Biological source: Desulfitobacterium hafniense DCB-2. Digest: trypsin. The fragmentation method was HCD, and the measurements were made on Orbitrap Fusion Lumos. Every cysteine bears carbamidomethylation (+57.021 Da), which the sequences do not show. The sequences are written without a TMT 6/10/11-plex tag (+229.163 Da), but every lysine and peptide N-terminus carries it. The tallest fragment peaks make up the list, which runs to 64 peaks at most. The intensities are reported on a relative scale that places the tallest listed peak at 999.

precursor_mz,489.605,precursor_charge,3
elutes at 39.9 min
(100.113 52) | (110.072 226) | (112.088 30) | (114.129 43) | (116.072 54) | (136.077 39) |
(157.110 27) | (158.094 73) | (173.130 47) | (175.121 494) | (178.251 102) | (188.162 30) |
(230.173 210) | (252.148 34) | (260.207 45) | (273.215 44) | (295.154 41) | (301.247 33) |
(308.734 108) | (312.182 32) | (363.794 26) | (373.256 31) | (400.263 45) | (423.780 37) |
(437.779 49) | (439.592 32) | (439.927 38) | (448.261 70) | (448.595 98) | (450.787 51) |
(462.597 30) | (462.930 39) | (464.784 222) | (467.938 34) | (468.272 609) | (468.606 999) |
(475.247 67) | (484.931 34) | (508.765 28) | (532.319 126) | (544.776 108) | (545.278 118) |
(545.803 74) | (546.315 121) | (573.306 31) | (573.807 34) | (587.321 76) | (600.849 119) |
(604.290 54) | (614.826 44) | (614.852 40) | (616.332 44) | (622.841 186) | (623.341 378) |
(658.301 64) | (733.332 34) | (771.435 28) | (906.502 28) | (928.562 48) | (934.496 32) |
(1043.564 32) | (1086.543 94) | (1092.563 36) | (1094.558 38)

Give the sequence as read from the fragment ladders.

Precursor (3+) at m/z 489.605: neutral mass 1465.793 Da.

y series, read from the C-terminus, starting from water plus a proton (19.018):
y1 175.121: +156.103 = R
y2 312.182: +137.061 = H
y3 475.247: +163.065 = Y
y4 604.290: +129.043 = E
y5 733.332: +129.042 = E
MH+ - last y ion: 733.47 = possibly K(+229.16) + M(+15.99), after taking off the terminal +229.16 (order not shown)

Result: <733.47>EEYHR, incomplete where a mass is shown.

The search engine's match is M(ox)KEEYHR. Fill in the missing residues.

(tmt)-M(ox)K(tmt) accounts for the 733.47 gap (calc. 733.456).
Whole peptide: calculated 1465.775 Da, measured 1465.793.

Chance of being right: 99%
Fragment matches: {"immonium H": 110.072, "immonium R-17": 112.088, "immonium Y": 136.077, "y1-18": 157.110, "y1-17": 158.094, "y1": 175.121, "tag ion": 230.173, "y2-17": 295.154, "y2": 312.182, "prec-64(3+)": 468.272, "prec-64(3+)+i": 468.606, "y3": 475.247, "y6(2+)": 545.803, "y4": 604.290, "y5": 733.332, "b4-64": 928.562}